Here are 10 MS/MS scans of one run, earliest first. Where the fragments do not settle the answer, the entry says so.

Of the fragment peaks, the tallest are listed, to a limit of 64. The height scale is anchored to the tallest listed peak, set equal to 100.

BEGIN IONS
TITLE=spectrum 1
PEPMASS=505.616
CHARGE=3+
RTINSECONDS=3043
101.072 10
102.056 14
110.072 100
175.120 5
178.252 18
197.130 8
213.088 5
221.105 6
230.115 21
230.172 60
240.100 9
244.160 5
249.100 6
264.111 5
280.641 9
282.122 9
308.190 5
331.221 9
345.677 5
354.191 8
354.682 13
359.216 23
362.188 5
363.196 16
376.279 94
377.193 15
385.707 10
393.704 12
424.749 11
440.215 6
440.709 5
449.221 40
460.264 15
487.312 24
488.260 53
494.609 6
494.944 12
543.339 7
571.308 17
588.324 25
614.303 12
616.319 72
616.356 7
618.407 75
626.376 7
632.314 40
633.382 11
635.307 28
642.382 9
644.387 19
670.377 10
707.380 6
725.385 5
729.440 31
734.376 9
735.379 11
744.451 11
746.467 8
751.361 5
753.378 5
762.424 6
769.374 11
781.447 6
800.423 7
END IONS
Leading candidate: (+229.16)-EEQH(+15.99)QLEK(+229.16) [moderate]
Peak assignments: 101.072 (Q immonium) | 102.056 (E immonium) | 110.072 (H immonium) | 230.172 (cleaved tag) | 244.160 (y2-H2O++) | 282.122 (int. QH(+15.99)) | 331.221 (a1+) | 359.216 (b1+) | 376.279 (y1+) | 440.215 (b5-H2O++) | 440.709 (b5-NH3++) | 449.221 (b5++) | 460.264 (a2+) | 487.312 (y2-H2O+) | 488.260 (b2+) | 588.324 (a3+) | 616.319 (b3+) | 618.407 (y3+) | 729.440 (y4-NH3+) | 746.467 (y4+) | 751.361 (b4-H2O+) | 769.374 (b4+)

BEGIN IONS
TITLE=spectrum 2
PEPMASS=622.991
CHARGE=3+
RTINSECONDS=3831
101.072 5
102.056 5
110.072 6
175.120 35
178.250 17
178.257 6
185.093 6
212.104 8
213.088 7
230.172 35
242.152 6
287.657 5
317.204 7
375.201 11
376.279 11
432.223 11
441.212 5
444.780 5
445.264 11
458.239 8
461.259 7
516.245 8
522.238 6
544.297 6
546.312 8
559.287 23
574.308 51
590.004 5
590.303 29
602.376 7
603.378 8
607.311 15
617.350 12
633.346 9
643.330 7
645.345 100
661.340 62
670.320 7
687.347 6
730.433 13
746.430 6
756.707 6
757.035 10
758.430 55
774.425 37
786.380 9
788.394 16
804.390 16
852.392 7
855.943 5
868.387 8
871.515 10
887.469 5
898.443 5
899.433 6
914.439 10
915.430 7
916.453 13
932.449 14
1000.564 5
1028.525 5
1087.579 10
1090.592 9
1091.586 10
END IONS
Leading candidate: (+229.16)-SQEAIIQTQTM(+31.99)AER [high]
Peak assignments: 101.072 (Q immonium) | 102.056 (E immonium) | 175.120 (y1+) | 230.172 (cleaved tag) | 317.204 (b1+) | 375.201 (y3+) | 445.264 (b2+) | 546.312 (a3+) | 574.308 (b3+) | 617.350 (a4+) | 645.345 (b4+) | 730.433 (a5+) | 758.430 (b5+) | 868.387 (y7+) | 871.515 (b6+)

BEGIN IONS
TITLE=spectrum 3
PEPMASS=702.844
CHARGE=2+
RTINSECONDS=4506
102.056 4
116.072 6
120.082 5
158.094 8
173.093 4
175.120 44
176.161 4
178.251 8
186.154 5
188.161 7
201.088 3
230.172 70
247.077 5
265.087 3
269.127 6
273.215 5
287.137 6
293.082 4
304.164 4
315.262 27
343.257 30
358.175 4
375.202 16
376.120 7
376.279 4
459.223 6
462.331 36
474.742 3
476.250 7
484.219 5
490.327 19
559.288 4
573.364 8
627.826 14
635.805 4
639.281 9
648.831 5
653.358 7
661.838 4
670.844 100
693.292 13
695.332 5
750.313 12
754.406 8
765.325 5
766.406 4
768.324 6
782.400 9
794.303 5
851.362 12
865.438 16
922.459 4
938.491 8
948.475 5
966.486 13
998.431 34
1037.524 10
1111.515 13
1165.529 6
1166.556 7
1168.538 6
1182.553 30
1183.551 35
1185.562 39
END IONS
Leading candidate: (+229.16)-LFM(+15.99)EM(+31.99)TAER [high]
Peak assignments: 102.056 (E immonium) | 120.082 (F immonium) | 158.094 (y1-NH3+) | 175.120 (y1+) | 230.172 (cleaved tag) | 287.137 (y2-NH3+) | 304.164 (y2+) | 315.262 (a1+) | 343.257 (b1+) | 358.175 (y3-NH3+) | 375.202 (y3+) | 459.223 (y4-NH3+) | 462.331 (a2+) | 476.250 (y4+) | 490.327 (b2+) | 573.364 (b3-CH4SO+) | 639.281 (y5+) | 670.844 (p-CH4SO++) | 750.313 (y6-H2O+) | 766.406 (b4+) | 768.324 (y6+) | 851.362 (y7-CH4SO+) | 865.438 (b5-CH4SO+) | 966.486 (b6-CH4SO+) | 998.431 (y8-CH4SO+) | 1037.524 (b7-CH4SO+)

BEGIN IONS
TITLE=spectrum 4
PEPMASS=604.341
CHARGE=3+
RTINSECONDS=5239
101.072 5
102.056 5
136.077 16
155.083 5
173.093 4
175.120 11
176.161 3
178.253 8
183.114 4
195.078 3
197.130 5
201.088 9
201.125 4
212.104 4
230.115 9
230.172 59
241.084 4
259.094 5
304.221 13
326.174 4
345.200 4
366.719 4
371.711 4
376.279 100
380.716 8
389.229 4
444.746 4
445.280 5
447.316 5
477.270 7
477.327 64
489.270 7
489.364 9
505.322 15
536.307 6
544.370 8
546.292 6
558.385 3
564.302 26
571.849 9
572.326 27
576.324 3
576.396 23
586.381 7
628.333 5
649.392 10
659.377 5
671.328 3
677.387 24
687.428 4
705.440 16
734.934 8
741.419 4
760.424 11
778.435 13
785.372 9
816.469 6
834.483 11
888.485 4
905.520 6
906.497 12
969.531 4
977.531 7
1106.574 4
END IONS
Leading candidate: (+229.16)-GW(+3.99)SLTQAEEVTK(+229.16) [high]
Peak assignments: 101.072 (Q immonium) | 102.056 (E immonium) | 173.093 (int. AE-CO) | 183.114 (int. SL-H2O) | 201.088 (int. AE) | 201.125 (int. SL) | 212.104 (int. TQ-H2O) | 230.115 (int. TQ) | 230.172 (cleaved tag) | 241.084 (int. EE-H2O) | 259.094 (int. EE) | 376.279 (y1+) | 444.746 (y6-NH3++) | 477.270 (b2+) | 477.327 (y2+) | 536.307 (a3+) | 546.292 (b3-H2O+) | 558.385 (y3-H2O+) | 564.302 (b3+) | 576.396 (y3+) | 649.392 (a4+) | 659.377 (b4-H2O+) | 677.387 (b4+) | 687.428 (y4-H2O+) | 705.440 (y4+) | 760.424 (b5-H2O+) | 778.435 (b5+) | 816.469 (y5-H2O+) | 834.483 (y5+) | 888.485 (b6-H2O+) | 905.520 (y6+) | 906.497 (b6+) | 977.531 (b7+) | 1106.574 (b8+)

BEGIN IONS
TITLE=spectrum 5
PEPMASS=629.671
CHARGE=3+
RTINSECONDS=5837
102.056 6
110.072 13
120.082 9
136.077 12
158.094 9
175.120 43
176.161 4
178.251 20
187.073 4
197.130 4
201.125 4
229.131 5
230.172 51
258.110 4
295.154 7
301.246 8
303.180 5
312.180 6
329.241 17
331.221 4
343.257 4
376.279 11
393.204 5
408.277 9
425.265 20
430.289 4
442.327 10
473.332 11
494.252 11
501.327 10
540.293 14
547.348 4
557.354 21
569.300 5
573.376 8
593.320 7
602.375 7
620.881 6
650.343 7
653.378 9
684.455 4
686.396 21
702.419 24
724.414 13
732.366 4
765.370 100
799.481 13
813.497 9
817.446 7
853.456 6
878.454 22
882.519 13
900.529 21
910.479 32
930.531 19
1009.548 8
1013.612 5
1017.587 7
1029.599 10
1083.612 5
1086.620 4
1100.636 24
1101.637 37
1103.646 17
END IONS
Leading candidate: (+229.16)-M(+31.99)TVGDIVGEAIDIHR [high]
Peak assignments: 102.056 (E immonium) | 110.072 (H immonium) | 158.094 (y1-NH3+) | 175.120 (y1+) | 230.172 (cleaved tag) | 258.110 (int. GEA) | 295.154 (y2-NH3+) | 312.180 (y2+) | 393.204 (b1+) | 425.265 (y3+) | 494.252 (b2+) | 540.293 (y4+) | 593.320 (b3+) | 650.343 (b4+) | 653.378 (y5+) | 724.414 (y6+) | 765.370 (b5+) | 853.456 (y7+) | 878.454 (b6+) | 910.479 (y8+) | 1009.548 (y9+)

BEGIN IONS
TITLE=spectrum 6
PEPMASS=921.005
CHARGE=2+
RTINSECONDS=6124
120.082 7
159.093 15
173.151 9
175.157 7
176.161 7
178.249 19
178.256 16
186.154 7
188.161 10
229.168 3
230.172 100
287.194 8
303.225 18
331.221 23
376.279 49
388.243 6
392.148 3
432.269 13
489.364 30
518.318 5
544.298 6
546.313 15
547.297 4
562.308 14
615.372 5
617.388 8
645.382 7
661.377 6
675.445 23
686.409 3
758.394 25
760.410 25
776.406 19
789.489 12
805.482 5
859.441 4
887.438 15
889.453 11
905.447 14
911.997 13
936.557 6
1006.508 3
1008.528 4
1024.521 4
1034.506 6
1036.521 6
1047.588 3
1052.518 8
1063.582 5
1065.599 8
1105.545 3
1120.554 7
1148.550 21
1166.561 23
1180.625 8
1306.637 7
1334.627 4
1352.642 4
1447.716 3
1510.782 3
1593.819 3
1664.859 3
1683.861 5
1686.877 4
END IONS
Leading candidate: unidentified

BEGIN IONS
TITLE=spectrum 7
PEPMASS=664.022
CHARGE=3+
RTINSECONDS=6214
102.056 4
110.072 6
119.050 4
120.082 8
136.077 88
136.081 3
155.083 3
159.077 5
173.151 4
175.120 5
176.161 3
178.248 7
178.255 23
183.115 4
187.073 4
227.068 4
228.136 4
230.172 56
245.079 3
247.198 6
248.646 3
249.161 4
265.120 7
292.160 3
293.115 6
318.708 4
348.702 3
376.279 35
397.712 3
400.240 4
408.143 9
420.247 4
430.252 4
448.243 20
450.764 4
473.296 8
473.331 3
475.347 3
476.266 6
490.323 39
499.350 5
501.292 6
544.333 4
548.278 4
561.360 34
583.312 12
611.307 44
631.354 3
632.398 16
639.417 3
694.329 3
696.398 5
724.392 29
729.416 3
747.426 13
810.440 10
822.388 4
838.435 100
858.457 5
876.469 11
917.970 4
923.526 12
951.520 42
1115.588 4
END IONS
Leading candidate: (+229.16)-W(+31.99)YLNLYEDAANK(+229.16) [high]
Peak assignments: 102.056 (E immonium) | 136.077 (Y immonium) | 159.077 (int. DA-CO) | 187.073 (int. DA) | 227.068 (int. ED-H2O) | 228.136 (int. LN) | 230.172 (cleaved tag) | 245.079 (int. ED) | 265.120 (int. YE-CO) | 293.115 (int. YE) | 376.279 (y1+) | 408.143 (int. YED) | 420.247 (a1+) | 448.243 (b1+) | 473.296 (y2-NH3+) | 490.323 (y2+) | 544.333 (y3-NH3+) | 561.360 (y3+) | 583.312 (a2+) | 611.307 (b2+) | 632.398 (y4+) | 696.398 (a3+) | 724.392 (b3+) | 729.416 (y5-H2O+) | 747.426 (y5+) | 810.440 (a4+) | 838.435 (b4+) | 858.457 (y6-H2O+) | 876.469 (y6+) | 923.526 (a5+) | 951.520 (b5+)

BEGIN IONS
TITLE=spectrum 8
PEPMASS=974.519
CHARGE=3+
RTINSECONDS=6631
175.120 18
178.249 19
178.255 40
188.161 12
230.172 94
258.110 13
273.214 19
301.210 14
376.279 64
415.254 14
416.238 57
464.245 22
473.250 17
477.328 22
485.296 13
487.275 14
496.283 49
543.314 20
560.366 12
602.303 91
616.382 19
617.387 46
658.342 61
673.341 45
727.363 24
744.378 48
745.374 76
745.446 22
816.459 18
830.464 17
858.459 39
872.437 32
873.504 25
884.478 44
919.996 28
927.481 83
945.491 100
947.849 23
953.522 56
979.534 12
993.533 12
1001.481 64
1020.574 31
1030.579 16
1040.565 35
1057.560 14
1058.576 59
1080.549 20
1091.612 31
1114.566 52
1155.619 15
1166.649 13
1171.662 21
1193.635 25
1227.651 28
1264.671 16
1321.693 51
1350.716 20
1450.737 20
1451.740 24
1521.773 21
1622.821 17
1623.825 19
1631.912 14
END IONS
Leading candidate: (+229.16)-NAQDSISLIQTAEGALN(-17.03)ETHSILQR [moderate]
Peak assignments: 175.120 (y1+) | 230.172 (cleaved tag) | 258.110 (int. AEG) | 415.254 (b2+) | 543.314 (b3+) | 616.382 (y5+) | 658.342 (b4+) | 727.363 (b5-H2O+) | 745.374 (b5+) | 830.464 (a6+) | 858.459 (b6+) | 927.481 (b7-H2O+) | 945.491 (b7+) | 1030.579 (a8+) | 1040.565 (b8-H2O+) | 1058.576 (b8+) | 1080.549 (y9+) | 1171.662 (b9+) | 1193.635 (y10+) | 1264.671 (y11+) | 1321.693 (y12+) | 1450.737 (y13+) | 1451.740 (y13+ 13C) | 1521.773 (y14+) | 1622.821 (y15+) | 1623.825 (y15+ 13C)

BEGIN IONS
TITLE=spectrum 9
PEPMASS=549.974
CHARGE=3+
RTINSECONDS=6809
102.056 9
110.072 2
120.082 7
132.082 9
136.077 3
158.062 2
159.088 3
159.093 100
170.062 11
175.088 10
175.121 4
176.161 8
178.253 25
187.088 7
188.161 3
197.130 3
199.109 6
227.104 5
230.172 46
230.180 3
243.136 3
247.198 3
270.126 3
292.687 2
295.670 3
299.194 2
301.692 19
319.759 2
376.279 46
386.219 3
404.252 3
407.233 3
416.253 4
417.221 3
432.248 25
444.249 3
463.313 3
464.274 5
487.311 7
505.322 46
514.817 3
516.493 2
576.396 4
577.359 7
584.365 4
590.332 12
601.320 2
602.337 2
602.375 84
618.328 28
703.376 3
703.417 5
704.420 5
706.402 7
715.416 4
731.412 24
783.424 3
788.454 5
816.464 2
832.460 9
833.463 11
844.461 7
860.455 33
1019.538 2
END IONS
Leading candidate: (+229.16)-W(+15.99)WLEWPEK(+229.16) [low]; alternatively (+229.16)-WW(+15.99)LEWPEK(+229.16) [very low]
These differ only in where the modification sits.
Peak assignments under the best match: 102.056 (E immonium) | 159.093 (W immonium) | 199.109 (int. PE-CO) | 227.104 (int. PE) | 230.172 (cleaved tag) | 243.136 (int. LE) | 292.687 (y3-H2O++) | 301.692 (y3++) | 376.279 (y1+) | 386.219 (y4-NH3++) | 404.252 (a1+) | 432.248 (b1+) | 487.311 (y2-H2O+) | 505.322 (y2+) | 584.365 (y3-H2O+) | 590.332 (a2+) | 602.375 (y3+) | 618.328 (b2+) | 703.417 (a3+) | 731.412 (b3+) | 788.454 (y4+) | 832.460 (a4+) | 860.455 (b4+)

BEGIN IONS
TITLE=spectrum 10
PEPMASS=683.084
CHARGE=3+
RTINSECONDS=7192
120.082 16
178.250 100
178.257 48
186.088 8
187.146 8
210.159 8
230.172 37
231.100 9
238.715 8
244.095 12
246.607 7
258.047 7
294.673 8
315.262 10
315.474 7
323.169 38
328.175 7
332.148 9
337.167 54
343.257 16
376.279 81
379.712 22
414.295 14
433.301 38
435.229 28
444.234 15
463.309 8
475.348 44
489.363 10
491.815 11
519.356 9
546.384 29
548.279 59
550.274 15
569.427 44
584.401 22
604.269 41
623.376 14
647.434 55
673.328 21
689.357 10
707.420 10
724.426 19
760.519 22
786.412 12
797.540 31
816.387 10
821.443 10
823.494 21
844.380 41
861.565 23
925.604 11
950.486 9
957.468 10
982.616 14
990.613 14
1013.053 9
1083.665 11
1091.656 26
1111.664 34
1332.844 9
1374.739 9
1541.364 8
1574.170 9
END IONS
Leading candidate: (+229.16)-ILLLDQGEIVTW(+3.99)GK(+229.16) [high]
Peak assignments: 230.172 (cleaved tag) | 315.262 (a1+) | 343.257 (b1+) | 376.279 (y1+) | 433.301 (y2+) | 569.427 (b3+) | 623.376 (y3+) | 724.426 (y4+) | 797.540 (b5+) | 823.494 (y5+) | 925.604 (b6+) | 982.616 (b7+) | 1083.665 (a8+) | 1111.664 (b8+)

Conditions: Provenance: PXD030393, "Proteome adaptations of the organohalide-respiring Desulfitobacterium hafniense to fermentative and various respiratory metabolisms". In terms of species, the sample is from Desulfitobacterium hafniense DCB-2. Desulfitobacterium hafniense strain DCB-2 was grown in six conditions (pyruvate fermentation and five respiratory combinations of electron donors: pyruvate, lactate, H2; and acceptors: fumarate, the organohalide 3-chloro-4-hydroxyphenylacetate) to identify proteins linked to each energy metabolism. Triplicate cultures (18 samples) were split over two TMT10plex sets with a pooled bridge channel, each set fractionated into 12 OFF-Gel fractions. The sample: strain: DCB-2; material: cells; extract: OFF-Gel peptide fraction; fraction: 02. enzyme=trypsin. Spectra were acquired by HCD fragmentation; the instrument was Orbitrap Fusion Lumos.